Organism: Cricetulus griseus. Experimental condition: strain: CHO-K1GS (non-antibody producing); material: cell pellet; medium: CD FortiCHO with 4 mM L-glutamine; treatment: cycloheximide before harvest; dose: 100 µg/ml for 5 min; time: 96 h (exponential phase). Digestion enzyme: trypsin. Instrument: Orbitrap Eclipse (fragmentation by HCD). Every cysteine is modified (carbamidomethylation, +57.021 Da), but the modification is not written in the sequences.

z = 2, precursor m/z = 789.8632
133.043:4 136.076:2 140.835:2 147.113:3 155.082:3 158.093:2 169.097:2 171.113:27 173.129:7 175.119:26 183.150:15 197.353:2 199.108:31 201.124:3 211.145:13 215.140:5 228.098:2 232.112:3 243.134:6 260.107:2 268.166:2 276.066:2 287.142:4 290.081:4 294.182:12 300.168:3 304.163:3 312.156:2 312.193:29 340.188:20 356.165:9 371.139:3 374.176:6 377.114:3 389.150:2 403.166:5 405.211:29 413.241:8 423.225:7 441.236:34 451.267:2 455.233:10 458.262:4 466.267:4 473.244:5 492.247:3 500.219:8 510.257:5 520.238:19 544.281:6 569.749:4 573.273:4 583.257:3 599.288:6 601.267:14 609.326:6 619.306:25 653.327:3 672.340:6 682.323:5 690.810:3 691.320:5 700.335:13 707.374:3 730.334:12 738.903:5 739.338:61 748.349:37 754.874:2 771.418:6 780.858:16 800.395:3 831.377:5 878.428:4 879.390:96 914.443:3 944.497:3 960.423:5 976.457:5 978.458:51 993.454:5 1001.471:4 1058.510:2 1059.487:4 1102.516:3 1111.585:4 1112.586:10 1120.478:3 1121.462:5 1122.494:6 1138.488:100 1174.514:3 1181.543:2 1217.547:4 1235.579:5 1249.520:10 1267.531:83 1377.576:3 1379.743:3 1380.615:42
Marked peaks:
  175.119 y1 +R
  304.163 y2 +E
  405.211 y3 +T
  520.238 y4 +D
  619.306 y5 +V
  748.349 y6 +E
  879.390 y7 +M
  978.458 y8 +V
  1138.488 y9 +C
  569.749 y9^2
  1267.531 y10 +E
  1380.615 y11 +L
  690.810 y11^2
  739.338 y12^2 +P
  199.108 b2 +TP
  312.193 b3 +L
  441.236 b4 +E
  601.267 b5 +C
  700.335 b6 +V
  831.377 b7 +M
  960.423 b8 +E
  1059.487 b9 +V
  1174.514 b10 +D
  158.093 y1-NH3
  730.334 y6-H2O
  1120.478 y9-H2O
  1121.462 y9-NH3
  1249.520 y10-H2O
  294.182 b3-H2O
  423.225 b4-H2O
  583.257 b5-H2O
  682.323 b6-H2O
  171.113 a2
  413.241 a4
  573.273 a5
  672.340 a6
  780.858 precursor-H2O^2
  183.150 int(PL-CO)
  211.145 int(PL)
  215.140 int(LE-CO)
  232.112 int(CV-CO)
  243.134 int(LE)
  260.107 int(CV)
  290.081 int(EC)
  340.188 int(PLE)
  371.139 int(ECV-H2O)
  389.150 int(ECV)
  403.166 int(LEC)
  500.219 int(PLEC)
  599.288 int(PLECV)
  133.043 immonium C(cam)
Peptide call: TPLECVMEVDTER
Confidence in the match: almost certain, 99%
Other possibilities: -
Modified residues: only the fixed ones; Monoisotopic mass: 1577.7065 Da; Backbone bonds with an ion: 12 of 12